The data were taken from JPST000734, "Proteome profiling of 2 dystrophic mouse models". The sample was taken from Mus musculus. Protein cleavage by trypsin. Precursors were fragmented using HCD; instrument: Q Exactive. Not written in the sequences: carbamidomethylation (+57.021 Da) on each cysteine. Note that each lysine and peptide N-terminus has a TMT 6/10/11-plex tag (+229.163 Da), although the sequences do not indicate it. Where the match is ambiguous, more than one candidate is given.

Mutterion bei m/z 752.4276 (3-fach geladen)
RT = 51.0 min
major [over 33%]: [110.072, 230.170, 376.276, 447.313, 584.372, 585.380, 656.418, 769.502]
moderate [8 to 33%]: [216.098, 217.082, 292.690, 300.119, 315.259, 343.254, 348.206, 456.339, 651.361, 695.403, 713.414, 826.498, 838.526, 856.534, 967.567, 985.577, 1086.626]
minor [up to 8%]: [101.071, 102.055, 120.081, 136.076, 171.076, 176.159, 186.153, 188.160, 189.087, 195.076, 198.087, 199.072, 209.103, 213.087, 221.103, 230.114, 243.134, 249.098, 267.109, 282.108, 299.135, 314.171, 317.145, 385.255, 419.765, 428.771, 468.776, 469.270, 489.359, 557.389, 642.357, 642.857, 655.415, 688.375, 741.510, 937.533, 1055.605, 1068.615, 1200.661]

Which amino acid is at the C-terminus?
K, lysine.

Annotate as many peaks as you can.
  376.28 y1 +K
  447.31 y2 +A
  584.37 y3 +H
  292.69 y3 2+
  713.41 y4 +E
  826.50 y5 +L
  1055.61 y7 +TQ
  343.25 b1 +L
  456.34 b2 +L
  585.38 b3 +E
  656.42 b4 +A
  769.50 b5 +I
  856.53 b6 +S
  985.58 b7 +E
  1086.63 b8 +T
  1200.66 b9 +N
  695.40 y4-H2O
  348.21 y4-H2O 2+
  937.53 y6-NH3
  468.78 y6-H2O 2+
  469.27 y6-NH3 2+
  838.53 b6-H2O
  967.57 b7-H2O
  1068.62 b8-H2O
  315.26 a1
  557.39 a3
  741.51 a5
  189.09 internal SE-CO
  198.09 internal TN-H2O
  199.07 internal SE-H2O
  209.10 internal HA
  216.10 internal TN
  217.08 internal SE
  230.11 internal TQ
  243.13 internal LE
  249.10 internal EH-H2O
  267.11 internal EH
  299.14 internal TNT-H2O
  314.17 internal LEA
  317.15 internal TNT
  101.07 imm(Q)
  102.06 imm(E)
  110.07 imm(H)
  230.17 whole tag

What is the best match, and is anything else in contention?
LLEAISETNTQLEHAK - confident, 99%

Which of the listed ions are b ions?
b1, b2, b3, b4, b5, b6, b7, b8 and b9.

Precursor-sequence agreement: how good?
Referenced to the computed m/z of 752.4264, the error is +1.6 ppm.

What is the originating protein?
A-kinase anchor protein 9 (Akap9, Q70FJ1), residues 1817 to 1832.